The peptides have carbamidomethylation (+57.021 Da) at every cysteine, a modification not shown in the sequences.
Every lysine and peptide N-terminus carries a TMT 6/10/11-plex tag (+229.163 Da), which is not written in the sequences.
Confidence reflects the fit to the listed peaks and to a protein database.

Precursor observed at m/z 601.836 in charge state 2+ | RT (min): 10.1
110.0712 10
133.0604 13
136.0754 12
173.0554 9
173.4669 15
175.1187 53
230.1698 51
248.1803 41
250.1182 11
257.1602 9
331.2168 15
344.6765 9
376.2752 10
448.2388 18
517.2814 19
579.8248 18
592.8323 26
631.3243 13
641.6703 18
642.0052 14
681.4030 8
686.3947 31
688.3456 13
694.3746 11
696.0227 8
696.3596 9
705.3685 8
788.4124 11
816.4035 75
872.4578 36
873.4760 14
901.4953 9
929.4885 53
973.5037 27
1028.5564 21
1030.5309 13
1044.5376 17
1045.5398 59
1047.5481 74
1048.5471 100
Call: TGEGGGQLVR
Confidence: near certain
Modified residues: only the fixed ones
Chemical formula: C47[13C]4H88N15[15N]O17
Monoisotopic mass: 1201.6618 Da
Explained intensity: 44%
Bonds covered: 7 of 9
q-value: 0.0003
Peak identities: 175.1187 y1, 230.1698 intact tag, 257.1602 y2-NH3, 331.2168 b1, 517.2814 b3, 592.8323 precursor-H2O^2, 631.3243 b5, 686.3947 y7, 688.3456 b6, 788.4124 a7, 816.4035 b7, 872.4578 y9, 901.4953 a8, 929.4885 b8, 1028.5564 b9

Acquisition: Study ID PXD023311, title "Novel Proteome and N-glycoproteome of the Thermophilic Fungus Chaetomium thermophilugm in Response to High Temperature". Biological source: Thermochaetoides thermophila. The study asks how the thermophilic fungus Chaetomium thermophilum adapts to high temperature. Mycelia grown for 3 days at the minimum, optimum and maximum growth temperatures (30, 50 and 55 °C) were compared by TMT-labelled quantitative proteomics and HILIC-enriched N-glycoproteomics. Cleavage enzyme: trypsin. The instrument was Q Exactive Plus, and the fragmentation method was HCD.